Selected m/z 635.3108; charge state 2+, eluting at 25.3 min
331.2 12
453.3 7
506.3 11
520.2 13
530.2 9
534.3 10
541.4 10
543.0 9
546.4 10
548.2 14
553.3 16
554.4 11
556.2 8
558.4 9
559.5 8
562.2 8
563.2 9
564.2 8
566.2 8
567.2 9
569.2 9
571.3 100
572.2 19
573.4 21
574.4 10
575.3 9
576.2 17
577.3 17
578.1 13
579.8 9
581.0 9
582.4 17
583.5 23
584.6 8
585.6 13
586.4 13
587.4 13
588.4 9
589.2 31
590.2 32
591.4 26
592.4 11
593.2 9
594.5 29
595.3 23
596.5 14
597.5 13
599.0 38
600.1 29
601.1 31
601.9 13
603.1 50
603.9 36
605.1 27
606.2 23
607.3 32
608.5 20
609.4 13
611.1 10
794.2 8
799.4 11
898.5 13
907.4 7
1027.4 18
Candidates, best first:
1) NKEVENVYM[+15.9949]K | 90%
Modifications: oxidation on M9; Elemental formula: C54H88N14O19S; Precursor mass error: -0.0 ppm; Explained intensity: 7%; Cleavages seen: 5 of 9; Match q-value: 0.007; Protein match: Kinesin-like protein (TCDM_08966, V5D733); Taxon: Trypanosoma cruzi; Measured neutral mass: 1268.607 Da; Stretches of unproven order: N1-K2, E5-N6, V7-M9
Fragment ions: 453.3 -> b4-18, 556.2 -> y4, 562.2 -> b9^2, 582.4 -> b5-18, 799.4 -> y6, 898.5 -> y7, 1027.4 -> y8

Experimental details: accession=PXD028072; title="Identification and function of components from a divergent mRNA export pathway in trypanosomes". The biological source of the sample is Trypanosoma cruzi Dm28c. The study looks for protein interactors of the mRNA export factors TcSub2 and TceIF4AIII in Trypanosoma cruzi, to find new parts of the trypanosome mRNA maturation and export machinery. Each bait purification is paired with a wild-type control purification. Experimental condition: strain: Dm28c; genotype: wild type. Digested with trypsin. Spectra from LTQ Orbitrap XL ETD. Expect fragment mass errors of up to 0.5 m/z.